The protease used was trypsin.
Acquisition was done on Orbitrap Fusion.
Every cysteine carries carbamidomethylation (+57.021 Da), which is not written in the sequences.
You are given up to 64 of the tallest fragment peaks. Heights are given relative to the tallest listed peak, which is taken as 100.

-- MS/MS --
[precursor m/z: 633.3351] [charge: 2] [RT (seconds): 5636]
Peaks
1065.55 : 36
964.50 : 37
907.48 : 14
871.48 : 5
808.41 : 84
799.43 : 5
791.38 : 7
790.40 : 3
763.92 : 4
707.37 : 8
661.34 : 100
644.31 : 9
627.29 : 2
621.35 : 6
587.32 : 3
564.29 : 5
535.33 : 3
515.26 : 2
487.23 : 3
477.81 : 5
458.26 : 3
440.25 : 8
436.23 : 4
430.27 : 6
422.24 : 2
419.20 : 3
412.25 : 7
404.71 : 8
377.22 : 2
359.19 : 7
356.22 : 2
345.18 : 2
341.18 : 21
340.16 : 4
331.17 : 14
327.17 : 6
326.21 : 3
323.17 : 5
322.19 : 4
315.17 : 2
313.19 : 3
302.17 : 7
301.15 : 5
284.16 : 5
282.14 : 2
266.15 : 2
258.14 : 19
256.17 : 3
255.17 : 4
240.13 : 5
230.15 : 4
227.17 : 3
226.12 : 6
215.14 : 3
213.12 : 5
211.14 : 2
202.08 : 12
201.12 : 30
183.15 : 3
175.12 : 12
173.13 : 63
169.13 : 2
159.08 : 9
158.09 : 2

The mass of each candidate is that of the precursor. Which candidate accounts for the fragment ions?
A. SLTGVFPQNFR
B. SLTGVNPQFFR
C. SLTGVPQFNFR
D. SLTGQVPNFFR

It is A, SLTGVFPQNFR. Matched b and y fragment ions: 15 for A, 11 for B, 12 for C and 8 for D.

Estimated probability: 99%
What each peak is: {"y1": 175.12, "y2": 322.19, "y3": 436.23, "y4": 564.29, "y5": 661.34, "y5^2": 331.17, "y6": 808.41, "y6^2": 404.71, "y7": 907.48, "y8": 964.50, "y9": 1065.55, "b2": 201.12, "b3": 302.17, "b4": 359.19, "b5": 458.26, "y1-NH3": 158.09, "y3-NH3": 419.20, "y5-NH3": 644.31, "y6-NH3": 791.38, "b3-H2O": 284.16, "b4-H2O": 341.18, "b5-H2O": 440.25, "b6-H2O": 587.32, "a2": 173.13, "a5": 430.27, "internal-TG": 159.08, "internal-LT": 215.14, "internal-PQ": 226.12, "internal-TGV-H2O": 240.13, "internal-TGV": 258.14, "internal-PQN": 340.16, "internal-FPQN": 487.23}